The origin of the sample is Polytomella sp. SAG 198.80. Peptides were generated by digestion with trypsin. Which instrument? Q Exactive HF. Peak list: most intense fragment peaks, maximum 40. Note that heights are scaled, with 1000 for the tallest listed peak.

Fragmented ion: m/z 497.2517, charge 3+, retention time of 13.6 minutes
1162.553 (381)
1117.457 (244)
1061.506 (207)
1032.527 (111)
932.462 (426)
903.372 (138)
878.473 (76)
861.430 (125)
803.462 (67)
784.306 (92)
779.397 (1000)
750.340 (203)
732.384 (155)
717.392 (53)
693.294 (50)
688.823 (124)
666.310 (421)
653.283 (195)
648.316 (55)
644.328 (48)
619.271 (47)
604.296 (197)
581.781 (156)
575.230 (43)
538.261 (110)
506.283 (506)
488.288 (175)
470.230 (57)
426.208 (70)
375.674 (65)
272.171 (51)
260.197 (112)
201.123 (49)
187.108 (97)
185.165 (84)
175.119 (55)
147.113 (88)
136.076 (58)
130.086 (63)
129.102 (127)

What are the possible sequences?
IDVTEAEKNDDLK (prob. 0.99)

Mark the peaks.
147.113	y1
260.197	y2
604.296	y5
732.384	y6
861.430	y7
932.462	y8
1061.506	y9
1162.553	y10
581.781	y10 2+
688.823	y12 2+
129.102	y1-H2O
130.086	y1-NH3
201.123	a2

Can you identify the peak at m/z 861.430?
Assignment for m/z 861.430: y7, i.e. the last 7 residues (EKNDDLK), charge 1+.